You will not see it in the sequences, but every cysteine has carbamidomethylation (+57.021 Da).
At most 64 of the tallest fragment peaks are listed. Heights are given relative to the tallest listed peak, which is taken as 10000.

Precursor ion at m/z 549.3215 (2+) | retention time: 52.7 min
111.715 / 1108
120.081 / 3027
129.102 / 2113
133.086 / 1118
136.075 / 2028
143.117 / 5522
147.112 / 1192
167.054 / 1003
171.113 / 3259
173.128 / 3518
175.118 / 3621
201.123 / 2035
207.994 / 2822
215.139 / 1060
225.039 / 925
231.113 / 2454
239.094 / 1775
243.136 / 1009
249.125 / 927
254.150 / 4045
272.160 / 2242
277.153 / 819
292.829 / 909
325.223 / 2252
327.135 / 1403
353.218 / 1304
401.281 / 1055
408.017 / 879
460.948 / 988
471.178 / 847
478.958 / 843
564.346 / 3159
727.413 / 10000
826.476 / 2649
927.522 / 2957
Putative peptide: GLTVYYLLR
Probability correct: 0.99
Modified residues: none
Formula: C53H84N12O13
Monoisotopic mass: 1096.6281 Da
Precursor mass error: +0.3 ppm
Explained intensity: 66%
Stretches of unproven order: G1-L2
Peak annotations:
| m/z | ion |
|---|---|
| 136.075 | Imm-Y |
| 143.117 | a2 |
| 171.113 | b2 |
| 173.128 | internal TV-CO |
| 175.118 | y1 |
| 201.123 | internal TV |
| 215.139 | internal LT |
| 254.150 | b3-H2O |
| 272.160 | b3 |
| 277.153 | internal YL |
| 327.135 | internal YY |
| 353.218 | b4-H2O |
| 401.281 | y3 |
| 564.346 | y4 |
| 727.413 | y5 |
| 826.476 | y6 |
| 927.522 | y7 |

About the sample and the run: Protease: trypsin. Measured on Q Exactive (HCD).